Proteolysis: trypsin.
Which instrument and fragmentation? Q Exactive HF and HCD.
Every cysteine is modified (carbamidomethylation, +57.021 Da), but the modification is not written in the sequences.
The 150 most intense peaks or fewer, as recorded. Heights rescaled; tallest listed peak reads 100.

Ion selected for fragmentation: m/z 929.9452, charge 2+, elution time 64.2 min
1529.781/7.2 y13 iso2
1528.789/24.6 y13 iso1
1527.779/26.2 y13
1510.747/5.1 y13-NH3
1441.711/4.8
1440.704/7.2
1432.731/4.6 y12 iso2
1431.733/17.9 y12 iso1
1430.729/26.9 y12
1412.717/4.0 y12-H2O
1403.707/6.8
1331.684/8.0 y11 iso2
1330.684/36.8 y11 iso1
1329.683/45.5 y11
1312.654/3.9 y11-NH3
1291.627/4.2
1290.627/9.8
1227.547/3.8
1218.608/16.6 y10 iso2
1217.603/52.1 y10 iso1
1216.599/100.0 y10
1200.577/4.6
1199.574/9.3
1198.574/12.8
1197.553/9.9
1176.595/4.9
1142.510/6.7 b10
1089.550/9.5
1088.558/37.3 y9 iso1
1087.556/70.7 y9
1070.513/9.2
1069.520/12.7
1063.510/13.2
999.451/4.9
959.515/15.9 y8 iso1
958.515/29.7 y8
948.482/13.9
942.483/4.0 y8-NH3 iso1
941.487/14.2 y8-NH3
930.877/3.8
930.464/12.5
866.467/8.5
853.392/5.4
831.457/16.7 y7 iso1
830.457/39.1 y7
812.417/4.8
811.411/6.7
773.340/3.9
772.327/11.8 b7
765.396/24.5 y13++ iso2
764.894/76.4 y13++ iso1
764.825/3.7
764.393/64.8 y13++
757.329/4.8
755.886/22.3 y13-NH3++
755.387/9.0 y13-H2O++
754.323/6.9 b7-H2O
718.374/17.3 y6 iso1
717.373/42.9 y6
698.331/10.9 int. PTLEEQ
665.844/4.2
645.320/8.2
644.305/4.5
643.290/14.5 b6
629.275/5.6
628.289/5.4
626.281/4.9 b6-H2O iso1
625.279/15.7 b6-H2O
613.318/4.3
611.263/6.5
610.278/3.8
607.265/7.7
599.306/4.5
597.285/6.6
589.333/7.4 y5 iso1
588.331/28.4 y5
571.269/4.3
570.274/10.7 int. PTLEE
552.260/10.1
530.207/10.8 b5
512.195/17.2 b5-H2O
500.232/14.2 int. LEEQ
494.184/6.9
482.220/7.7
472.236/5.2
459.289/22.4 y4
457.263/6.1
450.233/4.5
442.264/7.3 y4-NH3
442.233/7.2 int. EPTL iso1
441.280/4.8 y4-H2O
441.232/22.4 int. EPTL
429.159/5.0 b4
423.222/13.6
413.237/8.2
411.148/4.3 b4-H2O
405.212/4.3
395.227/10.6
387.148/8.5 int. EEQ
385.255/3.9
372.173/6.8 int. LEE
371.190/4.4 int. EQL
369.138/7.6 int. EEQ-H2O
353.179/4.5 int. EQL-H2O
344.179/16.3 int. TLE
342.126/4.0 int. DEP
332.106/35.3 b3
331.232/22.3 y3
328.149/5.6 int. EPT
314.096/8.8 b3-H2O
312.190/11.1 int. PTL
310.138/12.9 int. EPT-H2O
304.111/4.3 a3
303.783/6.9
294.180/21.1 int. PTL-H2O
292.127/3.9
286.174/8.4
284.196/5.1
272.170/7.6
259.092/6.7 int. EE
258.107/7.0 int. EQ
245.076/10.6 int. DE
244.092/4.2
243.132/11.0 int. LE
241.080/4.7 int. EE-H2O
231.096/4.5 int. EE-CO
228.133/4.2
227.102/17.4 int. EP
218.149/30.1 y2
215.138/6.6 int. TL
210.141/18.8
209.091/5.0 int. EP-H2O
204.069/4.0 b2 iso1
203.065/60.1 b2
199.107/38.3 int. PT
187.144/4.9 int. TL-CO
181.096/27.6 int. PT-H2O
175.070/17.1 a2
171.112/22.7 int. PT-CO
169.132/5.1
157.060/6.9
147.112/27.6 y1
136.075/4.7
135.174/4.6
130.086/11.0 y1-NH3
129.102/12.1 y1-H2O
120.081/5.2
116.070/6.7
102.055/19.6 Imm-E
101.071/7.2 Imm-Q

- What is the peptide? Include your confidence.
  SDEPTLEEQLEEQLAK
Match confidence: 99%
Alternative assignments: none